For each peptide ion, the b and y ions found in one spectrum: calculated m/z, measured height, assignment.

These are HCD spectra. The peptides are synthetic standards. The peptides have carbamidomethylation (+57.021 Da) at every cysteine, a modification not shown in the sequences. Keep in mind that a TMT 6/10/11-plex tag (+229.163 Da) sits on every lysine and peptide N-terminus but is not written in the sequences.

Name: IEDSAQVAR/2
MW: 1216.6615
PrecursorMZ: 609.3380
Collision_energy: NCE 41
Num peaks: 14
175.1190 100 y1
246.1561 14 y2
343.2543 16 b1
345.2245 4 y3
472.2969 12 b2
544.3202 6 y5
587.3238 34 b3
631.3522 65 y6
674.3558 33 b4
745.3929 36 b5
746.3792 23 y7
873.4515 49 b6
875.4218 21 y8
972.5200 7 b7

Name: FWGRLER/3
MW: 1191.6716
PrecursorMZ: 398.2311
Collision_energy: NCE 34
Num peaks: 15
175.1190 100 y1
209.1264 8 y3(2+)
287.1770 5 y4(2+)
304.1616 37 y2
315.6877 9 y5(2+)
377.2386 69 b1
388.7239 63 b4(2+)
408.7274 48 y6(2+)
417.2456 78 y3
445.2659 8 b5(2+)
509.7872 57 b6(2+)
563.3179 27 b2
620.3394 22 b3
630.3682 4 y5
816.4475 2 y6

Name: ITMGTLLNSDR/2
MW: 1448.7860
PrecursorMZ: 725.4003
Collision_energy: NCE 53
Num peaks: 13
175.1190 100 y1
290.1459 6 y2
343.2543 50 b1
377.1779 6 y3
444.3019 39 b2
491.2209 4 y4
575.3424 17 b3
604.3049 3 y5
632.3639 38 b4
717.3890 2 y6
733.4116 21 b5
846.4957 2 b6
875.4581 1 y8

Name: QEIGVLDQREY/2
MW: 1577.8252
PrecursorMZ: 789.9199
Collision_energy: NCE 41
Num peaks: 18
182.0812 4 y1
358.2288 32 b1
467.2249 6 y3
487.2714 58 b2
595.2834 100 y4
600.3555 19 b3
634.8616 3 b9(2+)
657.3769 55 b4
710.3104 3 y5
756.4453 29 b5
823.3945 2 y6
869.5294 7 b6
922.4629 1 y7
979.4843 7 y8
984.5563 18 b7
1092.5684 7 y9
1112.6149 2 b8
1221.6110 4 y10

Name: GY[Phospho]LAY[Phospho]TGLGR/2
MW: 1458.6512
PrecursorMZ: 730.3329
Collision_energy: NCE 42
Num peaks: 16
175.1190 93 y1
232.1404 71 y2
287.1917 50 b1
345.2245 26 y3
402.2459 46 y4
503.2936 37 y5
530.2213 57 b2
643.3054 57 b3
714.3425 100 b4
746.3233 11 y6
817.3604 15 y7
930.4445 14 y8
957.3722 18 b5
1058.4198 4 b6
1115.4413 11 b7
1228.5254 3 b8